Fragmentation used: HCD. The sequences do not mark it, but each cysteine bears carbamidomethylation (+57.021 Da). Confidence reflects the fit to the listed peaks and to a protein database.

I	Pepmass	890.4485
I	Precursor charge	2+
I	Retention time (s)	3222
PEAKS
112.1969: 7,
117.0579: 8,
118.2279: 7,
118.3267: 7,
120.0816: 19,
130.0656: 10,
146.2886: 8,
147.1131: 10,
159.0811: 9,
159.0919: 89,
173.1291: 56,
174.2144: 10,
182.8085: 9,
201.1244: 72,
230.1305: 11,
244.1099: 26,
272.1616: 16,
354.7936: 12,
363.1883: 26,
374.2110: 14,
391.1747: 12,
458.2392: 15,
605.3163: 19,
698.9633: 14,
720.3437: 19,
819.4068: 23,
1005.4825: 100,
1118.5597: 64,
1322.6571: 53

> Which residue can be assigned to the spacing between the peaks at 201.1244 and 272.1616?
Gap: 71.0372 | Match: alanine (A) | Residue mass: 71.0371

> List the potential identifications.
SLAWGFIADVDLESEK (confidence 0.99)

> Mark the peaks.
1005.48 [y9], 159.09 [Imm-W], 201.12 [b2], 1118.56 [y10], 173.13 [a2], 1322.66 [y12], 244.11 [internal WG], 363.19 [y3], 819.41 [y7], 720.34 [y6], 120.08 [Imm-F], 605.32 [y5], 272.16 [b3], 458.24 [b4], 391.17 [internal WGF], 147.11 [y1]

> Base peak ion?
Identity of m/z 1005.4825: y9 - the last 9 residues (ADVDLESEK), charge 1+.

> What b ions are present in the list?
b2, b3 and b4.

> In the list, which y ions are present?
y1, y3, y5, y6, y7, y9, y10 and y12.

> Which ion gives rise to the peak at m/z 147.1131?
What appears at m/z 147.1131 is y1, namely the last residue (K), charge 1+.